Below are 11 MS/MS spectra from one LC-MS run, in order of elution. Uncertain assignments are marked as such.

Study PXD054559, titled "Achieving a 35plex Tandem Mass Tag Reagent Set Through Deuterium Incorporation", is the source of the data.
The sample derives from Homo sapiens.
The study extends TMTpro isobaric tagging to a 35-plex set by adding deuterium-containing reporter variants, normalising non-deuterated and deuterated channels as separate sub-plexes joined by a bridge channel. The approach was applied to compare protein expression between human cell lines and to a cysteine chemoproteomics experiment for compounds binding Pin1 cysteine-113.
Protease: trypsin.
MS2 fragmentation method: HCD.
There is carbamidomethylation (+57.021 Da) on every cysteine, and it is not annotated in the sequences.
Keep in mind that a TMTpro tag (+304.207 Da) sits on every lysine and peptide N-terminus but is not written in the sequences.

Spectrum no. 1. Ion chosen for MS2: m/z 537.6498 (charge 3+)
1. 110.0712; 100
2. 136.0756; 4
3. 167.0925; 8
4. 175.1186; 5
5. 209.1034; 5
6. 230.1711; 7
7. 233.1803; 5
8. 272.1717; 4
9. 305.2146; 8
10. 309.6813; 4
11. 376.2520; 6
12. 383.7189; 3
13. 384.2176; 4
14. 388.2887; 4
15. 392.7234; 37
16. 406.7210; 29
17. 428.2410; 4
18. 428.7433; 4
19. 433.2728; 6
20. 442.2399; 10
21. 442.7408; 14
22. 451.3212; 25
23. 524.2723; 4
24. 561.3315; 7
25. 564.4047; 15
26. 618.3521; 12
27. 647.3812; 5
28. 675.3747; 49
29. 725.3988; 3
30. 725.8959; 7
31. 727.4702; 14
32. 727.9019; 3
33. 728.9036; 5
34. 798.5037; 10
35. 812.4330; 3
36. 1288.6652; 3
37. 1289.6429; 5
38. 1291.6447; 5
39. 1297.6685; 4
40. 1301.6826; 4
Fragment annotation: 451.3212 = y1+ +K, 564.4047 = y2+ +L, 727.4702 = y3+ +Y, 798.5037 = y4+ +A, 376.2520 = b1+ +A, 433.2728 = b2+ +G, 561.3315 = b3+ +Q, 618.3521 = b4+ +G, 675.3747 = b5+ +G, 812.4330 = b6+ +H, 406.7210 = b6++, 442.2399 = b7++ +A, 647.3812 = a5+, 209.1034 = internal HA, 110.0712 = imm H, 136.0756 = imm Y, 305.2146 = intact tag, 442.7408 = b7++ 13C
Peptide candidates:
#1 AGQGGHAYLK isolated at M+1 (0.99)
Calculated mass: 1608.9233 Da
Cleavages seen: 9 of 9
Source protein: Magnesium transporter NIPA2 (NIPA2, Q8N8Q9)
Order not fixed by the main ion series: none

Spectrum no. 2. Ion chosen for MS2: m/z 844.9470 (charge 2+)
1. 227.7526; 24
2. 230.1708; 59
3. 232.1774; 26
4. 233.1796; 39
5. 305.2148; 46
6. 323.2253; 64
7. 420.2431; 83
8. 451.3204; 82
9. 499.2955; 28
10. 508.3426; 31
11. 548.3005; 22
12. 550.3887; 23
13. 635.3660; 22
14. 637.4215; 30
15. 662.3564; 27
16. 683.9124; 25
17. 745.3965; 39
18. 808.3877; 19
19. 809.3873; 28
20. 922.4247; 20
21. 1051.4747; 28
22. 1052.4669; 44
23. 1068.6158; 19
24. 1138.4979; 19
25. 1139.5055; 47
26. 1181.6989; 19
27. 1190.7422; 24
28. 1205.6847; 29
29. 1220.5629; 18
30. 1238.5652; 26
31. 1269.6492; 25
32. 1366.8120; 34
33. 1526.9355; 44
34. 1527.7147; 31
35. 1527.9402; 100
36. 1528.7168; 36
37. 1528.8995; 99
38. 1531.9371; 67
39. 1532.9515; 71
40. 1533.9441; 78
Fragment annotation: 451.3204 = y1+ +K, 550.3887 = y2+ +V, 637.4215 = y3+ +S, 420.2431 = b1+ +D, 548.3005 = b3+ +AG, 808.3877 = b5+ +ME, 922.4247 = b6+ +N, 1051.4747 = b7+ +E, 1138.4979 = b8+ +S, 1220.5629 = b9-NH3+, 305.2148 = intact tag, 809.3873 = b5+ 13C, 1139.5055 = b8+ 13C
Peptide candidates:
#1 DAGMENESVK isolated at M+1 (0.99)
Calculated mass: 1686.8744 Da
Cleavages seen: 7 of 9
Source protein: Leucine zipper protein 1 (LUZP1, Q86V48)
Order not fixed by the main ion series: A2-G3, M4-E5

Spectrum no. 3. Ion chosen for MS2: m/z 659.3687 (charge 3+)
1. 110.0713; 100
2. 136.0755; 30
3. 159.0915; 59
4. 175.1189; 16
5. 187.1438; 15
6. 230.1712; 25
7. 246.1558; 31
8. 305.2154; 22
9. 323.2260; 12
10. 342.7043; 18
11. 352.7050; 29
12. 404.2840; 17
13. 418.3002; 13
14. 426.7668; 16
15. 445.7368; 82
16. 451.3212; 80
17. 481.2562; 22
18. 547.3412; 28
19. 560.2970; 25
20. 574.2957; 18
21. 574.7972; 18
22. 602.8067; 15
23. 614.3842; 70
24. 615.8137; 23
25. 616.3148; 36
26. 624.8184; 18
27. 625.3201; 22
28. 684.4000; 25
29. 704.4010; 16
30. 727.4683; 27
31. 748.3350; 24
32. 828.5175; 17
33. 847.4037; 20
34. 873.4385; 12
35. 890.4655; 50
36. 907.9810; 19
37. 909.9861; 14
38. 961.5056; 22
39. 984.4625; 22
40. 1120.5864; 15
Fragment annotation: 451.3212 = y1+ +K, 614.3842 = y2+ +Y, 727.4683 = y3+ +L, 828.5175 = y4+ +T, 704.4010 = b3+ +RQD, 352.7050 = b3++, 890.4655 = b5+ +AD, 445.7368 = b5++, 961.5056 = b6+ +A, 481.2562 = b6++, 574.2957 = b7++ +W, 624.8184 = b8++ +T, 873.4385 = b5-NH3+, 615.8137 = b8-H2O++, 136.0755 = imm Y, 159.0915 = imm W, 305.2154 = intact tag, 574.7972 = b7++ 13C, 616.3148 = b8-H2O++ 13C, 625.3201 = b8++ 13C
Peptide candidates:
#1 RQDADAWTLYK isolated at M+1 (0.99)
Calculated mass: 1974.0820 Da
Cleavages seen: 7 of 10
Source protein: Nonsense-mediated mRNA decay factor SMG5 (SMG5, Q9UPR3)
Order not fixed by the main ion series: R1-D3, A4-D5

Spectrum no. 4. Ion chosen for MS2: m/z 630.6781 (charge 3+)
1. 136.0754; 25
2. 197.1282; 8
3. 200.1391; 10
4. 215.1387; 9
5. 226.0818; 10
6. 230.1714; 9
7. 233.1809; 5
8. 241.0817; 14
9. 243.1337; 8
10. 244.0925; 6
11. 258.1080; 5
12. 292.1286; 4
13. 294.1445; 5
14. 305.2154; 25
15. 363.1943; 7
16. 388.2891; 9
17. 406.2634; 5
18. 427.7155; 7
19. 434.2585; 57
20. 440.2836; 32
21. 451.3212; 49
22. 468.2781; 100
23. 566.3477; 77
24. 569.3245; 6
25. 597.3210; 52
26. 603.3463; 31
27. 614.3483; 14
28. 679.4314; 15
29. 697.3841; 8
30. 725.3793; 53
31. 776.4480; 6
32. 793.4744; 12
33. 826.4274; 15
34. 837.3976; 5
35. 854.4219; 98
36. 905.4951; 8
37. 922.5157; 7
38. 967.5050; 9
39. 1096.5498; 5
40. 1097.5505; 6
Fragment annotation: 451.3212 = y1+ +K, 566.3477 = y2+ +D, 679.4314 = y3+ +L, 793.4744 = y4+ +N, 922.5157 = y5+ +E, 434.2585 = b1+ +E, 597.3210 = b2+ +Y, 725.3793 = b3+ +Q, 854.4219 = b4+ +E, 967.5050 = b5+ +I, 1096.5498 = b6+ +E, 776.4480 = y4-NH3+, 905.4951 = y5-NH3+, 837.3976 = b4-NH3+, 406.2634 = a1+, 569.3245 = a2+, 697.3841 = a3+, 826.4274 = a4+, 215.1387 = internal EI-CO, 226.0818 = internal EN-H2O, 243.1337 = internal EI, 244.0925 = internal EN, 258.1080 = internal QE, 292.1286 = internal YQ, 136.0754 = imm Y, 305.2154 = intact tag, 1097.5505 = b6+ 13C
Peptide candidates:
#1 EYQEIENLDK isolated at M+1 (0.99)
Calculated mass: 1888.0075 Da
Cleavages seen: 9 of 9
Source protein: ASNSD1 upstream open reading frame protein (ASDURF, L0R819)
Order not fixed by the main ion series: none

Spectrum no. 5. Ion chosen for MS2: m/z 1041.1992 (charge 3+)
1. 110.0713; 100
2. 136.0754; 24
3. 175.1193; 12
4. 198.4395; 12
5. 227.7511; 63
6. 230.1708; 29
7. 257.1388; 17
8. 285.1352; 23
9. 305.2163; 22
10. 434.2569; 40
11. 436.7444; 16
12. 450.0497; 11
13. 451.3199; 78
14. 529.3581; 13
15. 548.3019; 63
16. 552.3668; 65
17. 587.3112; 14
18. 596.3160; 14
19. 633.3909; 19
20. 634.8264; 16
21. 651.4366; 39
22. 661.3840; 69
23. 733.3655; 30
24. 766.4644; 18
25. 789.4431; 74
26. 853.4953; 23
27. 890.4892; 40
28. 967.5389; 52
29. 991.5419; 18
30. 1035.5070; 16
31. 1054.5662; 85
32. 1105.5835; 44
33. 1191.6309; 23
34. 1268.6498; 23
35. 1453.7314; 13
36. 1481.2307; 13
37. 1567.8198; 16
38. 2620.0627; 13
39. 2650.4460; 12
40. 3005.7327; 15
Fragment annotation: 451.3199 = y1+ +K, 552.3668 = y2+ +T, 651.4366 = y3+ +V, 766.4644 = y4+ +D, 853.4953 = y5+ +S, 967.5389 = y6+ +N, 1054.5662 = y7+ +S, 1191.6309 = y8+ +H, 596.3160 = y8++, 1453.7314 = y10+ +DF, 434.2569 = b1+ +E, 548.3019 = b2+ +N, 661.3840 = b3+ +I, 789.4431 = b4+ +Q, 890.4892 = b5+ +T, 991.5419 = b6+ +T, 1105.5835 = b7+ +N, 1268.6498 = b8+ +Y, 587.3112 = y8-H2O++, 633.3909 = a3+, 257.1388 = internal FH-CO, 285.1352 = internal FH, 110.0713 = imm H, 136.0754 = imm Y, 305.2163 = intact tag
Peptide candidates:
#1 ENIQTTNYNTALDFHSNSDVTK isolated at M+1 (0.98)
Calculated mass: 3119.5657 Da
Cleavages seen: 17 of 21
Source protein: Outer kinetochore KNL1 complex subunit KNL1 (KNL1, Q8NG31)
Order not fixed by the main ion series: N9-L12, D13-F14

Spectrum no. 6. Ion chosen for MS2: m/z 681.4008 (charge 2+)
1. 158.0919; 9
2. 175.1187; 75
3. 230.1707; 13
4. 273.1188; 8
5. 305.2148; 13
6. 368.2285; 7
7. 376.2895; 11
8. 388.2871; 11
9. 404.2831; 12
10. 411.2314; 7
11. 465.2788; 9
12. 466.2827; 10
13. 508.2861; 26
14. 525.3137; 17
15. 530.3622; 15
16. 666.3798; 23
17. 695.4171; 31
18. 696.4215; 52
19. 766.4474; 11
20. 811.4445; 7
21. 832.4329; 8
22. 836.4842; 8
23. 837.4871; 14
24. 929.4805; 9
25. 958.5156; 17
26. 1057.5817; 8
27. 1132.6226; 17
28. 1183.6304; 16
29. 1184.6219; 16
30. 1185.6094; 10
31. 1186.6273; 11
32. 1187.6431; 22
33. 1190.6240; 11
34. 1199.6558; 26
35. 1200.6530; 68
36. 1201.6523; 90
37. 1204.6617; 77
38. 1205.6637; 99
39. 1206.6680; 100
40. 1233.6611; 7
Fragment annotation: 175.1187 = y1+ +R, 525.3137 = y5+, 695.4171 = y7+ +VA, 404.2831 = b1+ +V, 666.3798 = b3+ +FD, 836.4842 = b5+ +VA, 158.0919 = y1-NH3+, 411.2314 = y4-NH3+, 508.2861 = y5-NH3+, 376.2895 = a1+, 305.2148 = intact tag, 696.4215 = y7+ 13C, 837.4871 = b5+ 13C
Peptide candidates:
#1 VFDVAPPGVR isolated at M+1 (0.70)

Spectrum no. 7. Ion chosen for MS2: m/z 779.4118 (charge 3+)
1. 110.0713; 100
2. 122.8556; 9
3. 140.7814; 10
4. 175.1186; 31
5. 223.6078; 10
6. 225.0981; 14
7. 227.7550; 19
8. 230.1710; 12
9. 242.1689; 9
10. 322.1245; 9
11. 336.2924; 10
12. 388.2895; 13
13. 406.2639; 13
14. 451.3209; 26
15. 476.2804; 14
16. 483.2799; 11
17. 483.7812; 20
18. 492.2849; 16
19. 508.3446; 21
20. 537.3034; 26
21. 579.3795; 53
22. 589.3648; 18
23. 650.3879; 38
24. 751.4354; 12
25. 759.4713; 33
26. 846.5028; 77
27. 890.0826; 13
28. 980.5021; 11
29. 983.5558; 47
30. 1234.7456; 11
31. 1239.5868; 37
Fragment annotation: 175.1186 = y1+ +R, 476.2804 = y4+ +STI, 589.3648 = y5+ +L, 759.4713 = y7+ +AV, 846.5028 = y8+ +S, 983.5558 = y9+ +H, 492.2849 = y9++, 406.2639 = b1+ +T, 537.3034 = b2+ +M, 650.3879 = b3+ +L, 751.4354 = b4+ +T, 980.5021 = b6+ +ND, 1239.5868 = b9+ +GSD, 483.2799 = y9-H2O++, 225.0981 = internal HS, 110.0713 = imm H, 483.7812 = y9-H2O++ 13C
Peptide candidates:
#1 TMLTNDGSDIHSAVLSTIR isolated at M+1 (0.99)
Calculated mass: 2334.2174 Da
Cleavages seen: 12 of 18
Source protein: Phosphorylase b kinase regulatory subunit alpha, liver isoform (PHKA2, P46019)
Order not fixed by the main ion series: N5-D6, G7-D9, A13-V14, S16-I18

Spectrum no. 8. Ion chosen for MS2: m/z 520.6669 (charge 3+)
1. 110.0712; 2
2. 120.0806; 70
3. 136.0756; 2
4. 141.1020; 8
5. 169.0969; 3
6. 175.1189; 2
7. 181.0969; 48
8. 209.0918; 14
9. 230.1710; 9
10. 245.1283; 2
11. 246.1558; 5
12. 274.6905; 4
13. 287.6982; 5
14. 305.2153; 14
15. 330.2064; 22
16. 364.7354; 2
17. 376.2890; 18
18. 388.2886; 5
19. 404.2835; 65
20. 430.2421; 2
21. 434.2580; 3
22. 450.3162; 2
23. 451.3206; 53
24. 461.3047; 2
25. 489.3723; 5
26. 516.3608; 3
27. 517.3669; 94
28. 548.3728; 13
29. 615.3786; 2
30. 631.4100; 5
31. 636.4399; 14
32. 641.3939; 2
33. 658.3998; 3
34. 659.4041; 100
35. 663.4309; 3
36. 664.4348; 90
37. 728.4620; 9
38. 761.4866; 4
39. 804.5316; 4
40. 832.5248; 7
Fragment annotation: 451.3206 = y1+ +K, 548.3728 = y2+ +P, 274.6905 = y2++, 631.4100 = y3+ +T(-18.01), 728.4620 = y4+ +P, 364.7354 = y4++, 404.2835 = b1+ +V, 517.3669 = b2+ +I, 664.4348 = b3+ +F, 761.4866 = b4+ +P, 832.5248 = b5+ +A, 376.2890 = a1+, 489.3723 = a2+, 636.4399 = a3+, 804.5316 = a5+, 141.1020 = internal PA-CO, 169.0969 = internal PA, 181.0969 = internal PT(-18.01), 245.1283 = internal FP, 120.0806 = imm F, 305.2153 = intact tag
Peptide candidates:
#1 VIFPAPT(-18.01)PK (0.90)
Calculated mass: 1558.9732 Da
Cleavages seen: 8 of 8
Source protein: NAD(P) transhydrogenase, mitochondrial (NNT, Q13423)
Order not fixed by the main ion series: none

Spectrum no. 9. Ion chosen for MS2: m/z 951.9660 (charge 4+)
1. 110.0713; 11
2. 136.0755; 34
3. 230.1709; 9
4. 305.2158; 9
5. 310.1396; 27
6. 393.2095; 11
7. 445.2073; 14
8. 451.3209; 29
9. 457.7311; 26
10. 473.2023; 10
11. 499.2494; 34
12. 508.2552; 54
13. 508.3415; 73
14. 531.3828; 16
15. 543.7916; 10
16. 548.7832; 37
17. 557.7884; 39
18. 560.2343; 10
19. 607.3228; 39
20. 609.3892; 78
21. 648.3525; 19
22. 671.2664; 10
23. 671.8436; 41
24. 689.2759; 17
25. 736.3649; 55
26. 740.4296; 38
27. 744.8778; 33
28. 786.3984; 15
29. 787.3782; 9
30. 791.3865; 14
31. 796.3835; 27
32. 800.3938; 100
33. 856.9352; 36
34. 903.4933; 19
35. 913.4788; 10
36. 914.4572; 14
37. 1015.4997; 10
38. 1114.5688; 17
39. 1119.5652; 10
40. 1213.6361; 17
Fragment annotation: 451.3209 = y1+ +K, 508.3415 = y2+ +G, 609.3892 = y3+ +T, 740.4296 = y4+ +M, 903.4933 = y5+ +Y, 1119.5652 = y7+ +SE, 796.3835 = y11++, 648.3525 = b3+ +DID, 393.2095 = b4++ +H, 914.4572 = b5+ +E, 457.7311 = b5++, 1015.4997 = b6+ +T, 508.2552 = b6++, 1114.5688 = b7+ +V, 557.7884 = b7++, 1213.6361 = b8+ +V, 607.3228 = b8++, 671.8436 = b9++ +E, 736.3649 = b10++ +E, 800.3938 = b11++ +Q, 856.9352 = b12++ +I, 913.4788 = b13++ +I, 787.3782 = y11-H2O++, 499.2494 = b6-H2O++, 548.7832 = b7-H2O++, 791.3865 = b11-H2O++, 310.1396 = internal PPD, 473.2023 = internal PPDY, 560.2343 = internal PPDYS, 689.2759 = internal PPDYSE, 110.0713 = imm H, 136.0755 = imm Y, 305.2158 = intact tag
Peptide candidates:
#1 DIDHETVVEEQIIGENSPPDYSEYMTGK isolated at M+1 (0.75)
#2 DIDHETVVEEQIIGEN(+0.98)SPPDYSEYMTGK (0.25)
Either deamidation, or the instrument picked a heavier isotope.
Source protein: Transcriptional repressor protein YY1 (YY1, P25490)

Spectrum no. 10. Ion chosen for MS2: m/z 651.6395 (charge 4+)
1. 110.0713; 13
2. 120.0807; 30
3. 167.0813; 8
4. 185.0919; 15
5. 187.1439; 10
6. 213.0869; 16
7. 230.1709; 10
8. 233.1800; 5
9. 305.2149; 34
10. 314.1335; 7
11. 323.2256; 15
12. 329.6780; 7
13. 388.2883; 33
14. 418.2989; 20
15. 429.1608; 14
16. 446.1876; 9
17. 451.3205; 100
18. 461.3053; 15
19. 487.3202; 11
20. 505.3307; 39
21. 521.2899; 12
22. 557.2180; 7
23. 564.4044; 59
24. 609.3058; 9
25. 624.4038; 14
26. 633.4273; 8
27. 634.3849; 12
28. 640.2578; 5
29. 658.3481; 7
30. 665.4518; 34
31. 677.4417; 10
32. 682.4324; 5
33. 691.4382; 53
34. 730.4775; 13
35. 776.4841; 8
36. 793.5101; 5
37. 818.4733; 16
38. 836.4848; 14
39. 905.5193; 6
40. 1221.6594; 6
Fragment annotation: 451.3205 = y1+ +K, 564.4044 = y2+ +L, 665.4518 = y3+ +T, 793.5101 = y4+ +Q, 1221.6594 = y8+, 418.2989 = b1+ +L, 505.3307 = b2+ +S, 836.4848 = b5+ +FPS, 691.4382 = b7++ +IK, 905.5193 = b11++, 776.4841 = y4-NH3+, 487.3202 = b2-H2O+, 634.3849 = b3-H2O+, 818.4733 = b5-H2O+, 682.4324 = b7-H2O++, 624.4038 = a3+, 167.0813 = internal PS-H2O, 185.0919 = internal PS, 213.0869 = internal PD, 314.1335 = internal PDT, 429.1608 = internal PDTD, 446.1876 = internal TDQT, 557.2180 = internal PDTDQ, 633.4273 = internal SIK, 730.4775 = internal PSIK, 120.0807 = imm F, 305.2149 = intact tag
Peptide candidates:
#1 LSFPSIKPDTDQTLK isolated at M+1 (0.99)
Calculated mass: 2601.5199 Da
Cleavages seen: 8 of 14
Source protein: Zinc finger protein ubi-d4 (DPF2, Q92785)
Order not fixed by the main ion series: F3-S5, I6-K7, P8-D11

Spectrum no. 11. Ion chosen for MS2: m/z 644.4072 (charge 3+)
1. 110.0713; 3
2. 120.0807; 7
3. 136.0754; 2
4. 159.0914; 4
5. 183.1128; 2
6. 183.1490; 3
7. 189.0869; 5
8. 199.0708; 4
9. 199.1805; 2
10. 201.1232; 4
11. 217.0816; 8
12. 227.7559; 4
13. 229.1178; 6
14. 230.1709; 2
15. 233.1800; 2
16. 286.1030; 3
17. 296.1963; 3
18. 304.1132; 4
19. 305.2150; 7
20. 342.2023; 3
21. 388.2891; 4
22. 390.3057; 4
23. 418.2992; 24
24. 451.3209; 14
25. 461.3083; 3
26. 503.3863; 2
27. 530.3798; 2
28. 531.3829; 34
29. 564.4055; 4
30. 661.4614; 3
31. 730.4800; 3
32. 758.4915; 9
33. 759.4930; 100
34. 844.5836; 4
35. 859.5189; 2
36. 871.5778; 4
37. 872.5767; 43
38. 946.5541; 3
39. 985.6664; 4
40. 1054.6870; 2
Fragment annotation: 451.3209 = y1+ +K, 564.4055 = y2+ +I, 661.4614 = y3+ +P, 730.4800 = y4+ +S(-18.01), 859.5189 = y5+ +E, 946.5541 = y6+ +S, 418.2992 = b1+ +I, 531.3829 = b2+ +I, 759.4930 = b4+ +LD, 872.5767 = b5+ +L, 985.6664 = b6+ +I, 1054.6870 = b7-H2O+, 390.3057 = a1+, 503.3863 = a2+, 844.5836 = a5+, 183.1128 = internal IS-H2O, 189.0869 = internal SE-CO, 199.0708 = internal ES(-18.01), 201.1232 = internal IS, 217.0816 = internal SE, 229.1178 = internal LD, 286.1030 = internal SES(-18.01), 342.2023 = internal ILD, 305.2150 = intact tag
Peptide candidates:
#1 IILDLISES(-18.01)PIK (0.60)
#2 IILDLIS(-18.01)ESPIK (0.20)
#3 IILDLISE(-18.01)SPIK (0.10)
Too few site-determining ions to place the modification firmly.
Source protein: Heterogeneous nuclear ribonucleoprotein K (HNRNPK, P61978)